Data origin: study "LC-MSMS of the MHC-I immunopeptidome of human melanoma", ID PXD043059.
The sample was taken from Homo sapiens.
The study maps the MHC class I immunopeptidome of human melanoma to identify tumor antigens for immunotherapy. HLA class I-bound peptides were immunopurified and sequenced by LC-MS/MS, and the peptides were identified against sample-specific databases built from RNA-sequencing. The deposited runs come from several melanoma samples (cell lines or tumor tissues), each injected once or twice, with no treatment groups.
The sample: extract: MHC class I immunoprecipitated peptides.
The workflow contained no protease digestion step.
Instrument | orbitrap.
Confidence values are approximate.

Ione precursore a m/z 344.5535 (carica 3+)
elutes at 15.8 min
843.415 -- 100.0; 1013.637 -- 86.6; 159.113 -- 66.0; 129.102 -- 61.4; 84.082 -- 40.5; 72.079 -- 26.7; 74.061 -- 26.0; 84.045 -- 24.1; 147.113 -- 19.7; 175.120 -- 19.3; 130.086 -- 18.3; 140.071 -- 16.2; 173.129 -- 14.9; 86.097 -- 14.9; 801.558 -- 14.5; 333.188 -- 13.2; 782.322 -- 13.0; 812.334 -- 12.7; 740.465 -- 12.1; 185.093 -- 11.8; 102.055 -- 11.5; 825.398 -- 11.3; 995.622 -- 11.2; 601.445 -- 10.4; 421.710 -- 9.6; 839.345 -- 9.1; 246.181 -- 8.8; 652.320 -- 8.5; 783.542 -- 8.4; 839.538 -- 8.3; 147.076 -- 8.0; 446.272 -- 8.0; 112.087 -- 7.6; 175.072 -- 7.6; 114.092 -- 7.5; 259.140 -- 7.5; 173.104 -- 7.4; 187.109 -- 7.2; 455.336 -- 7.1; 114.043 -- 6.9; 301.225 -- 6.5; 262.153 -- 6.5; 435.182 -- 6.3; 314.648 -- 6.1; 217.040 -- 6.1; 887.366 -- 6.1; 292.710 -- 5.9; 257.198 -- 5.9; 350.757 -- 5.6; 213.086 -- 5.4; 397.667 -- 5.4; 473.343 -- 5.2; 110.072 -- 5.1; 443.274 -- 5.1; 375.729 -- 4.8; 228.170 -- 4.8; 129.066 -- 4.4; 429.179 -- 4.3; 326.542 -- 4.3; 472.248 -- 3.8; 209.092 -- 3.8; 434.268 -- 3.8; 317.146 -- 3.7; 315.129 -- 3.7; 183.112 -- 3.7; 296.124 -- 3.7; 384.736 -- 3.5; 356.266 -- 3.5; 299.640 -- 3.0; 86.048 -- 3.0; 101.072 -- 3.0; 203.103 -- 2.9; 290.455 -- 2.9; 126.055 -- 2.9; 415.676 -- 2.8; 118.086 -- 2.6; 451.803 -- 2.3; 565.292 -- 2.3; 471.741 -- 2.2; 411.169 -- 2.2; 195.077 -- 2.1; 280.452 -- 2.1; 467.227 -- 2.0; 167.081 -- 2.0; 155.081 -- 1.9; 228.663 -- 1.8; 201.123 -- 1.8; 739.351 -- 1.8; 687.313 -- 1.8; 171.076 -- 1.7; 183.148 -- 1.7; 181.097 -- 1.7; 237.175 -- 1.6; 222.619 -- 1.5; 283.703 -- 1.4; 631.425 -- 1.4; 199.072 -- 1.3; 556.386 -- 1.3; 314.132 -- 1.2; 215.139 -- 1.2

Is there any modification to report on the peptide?
No modification to report.

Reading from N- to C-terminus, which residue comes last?
Lysine (K).

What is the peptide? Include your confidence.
{"ETTVKKVVK": "99%"}

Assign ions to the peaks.
147.113 = y1 | 74.061 = y1^2 | 246.181 = y2 | 173.129 = y3^2 | 473.343 = y4 | 237.175 = y4^2 | 601.445 = y5 | 301.225 = y5^2 | 350.757 = y6^2 | 801.558 = y7 | 451.803 = y8^2 | 443.274 = b8^2 | 129.102 = y1-H2O | 130.086 = y1-NH3 | 228.170 = y2-H2O | 455.336 = y4-H2O | 228.663 = y4-NH3^2 | 292.710 = y5-NH3^2 | 783.542 = y7-H2O | 213.086 = b2-H2O | 314.132 = b3-H2O | 384.736 = b7-H2O^2 | 434.268 = b8-H2O^2 | 102.055 = a1 | 203.103 = a2 | 356.266 = int VKK | 72.079 = V immonium | 84.045 = E-H2O immonium | 84.082 = K-NH3 immonium

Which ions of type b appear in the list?
b8.

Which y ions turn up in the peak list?
y1, y2, y3, y4, y5, y6, y7 and y8.

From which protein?
Catenin delta-1 (CTNND1, O60716), residues 138 to 146.

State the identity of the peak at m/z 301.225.
That peak, m/z 301.225, is y5^2: the last 5 residues (KKVVK), charge 2+.